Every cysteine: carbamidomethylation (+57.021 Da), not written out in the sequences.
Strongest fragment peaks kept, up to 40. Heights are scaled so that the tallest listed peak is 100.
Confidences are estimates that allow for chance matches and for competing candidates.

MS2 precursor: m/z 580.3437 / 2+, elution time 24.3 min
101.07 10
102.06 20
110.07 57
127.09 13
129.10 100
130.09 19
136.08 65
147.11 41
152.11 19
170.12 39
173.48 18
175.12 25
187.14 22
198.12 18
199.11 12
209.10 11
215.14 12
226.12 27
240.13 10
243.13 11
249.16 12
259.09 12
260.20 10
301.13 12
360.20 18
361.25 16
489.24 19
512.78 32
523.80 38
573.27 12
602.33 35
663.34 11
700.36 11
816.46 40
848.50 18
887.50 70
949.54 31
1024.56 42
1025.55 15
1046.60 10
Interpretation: IPTCK(+86.04)ITLK, 0.90
Mods: hydroxyisobutyrylation on K5
Calculated mass: 1158.6682 Da
Error: +4.0 ppm
Bonds covered: 6 of 8
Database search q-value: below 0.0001
Protein match: Activator of 90 kDa heat shock protein ATPase homolog 1 (Ahsa1, Q8BK64)
Position in protein: 204-212
Species: Mus musculus
Residues whose order the peaks leave open: C4-I6
Fragment ions: 129.10 = y1-H2O+, 130.09 = y1-NH3+, 147.11 = y1+, 260.20 = y2+, 361.25 = y3+, 523.80 = y8++, 848.50 = y6+, 949.54 = y7+, 1046.60 = y8+

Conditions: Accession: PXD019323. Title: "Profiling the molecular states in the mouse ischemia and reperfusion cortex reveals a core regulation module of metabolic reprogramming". Sample origin: Mus musculus. The enzyme used for digestion was trypsin. Instrument used: Q Exactive Plus. Fragmentation used: HCD.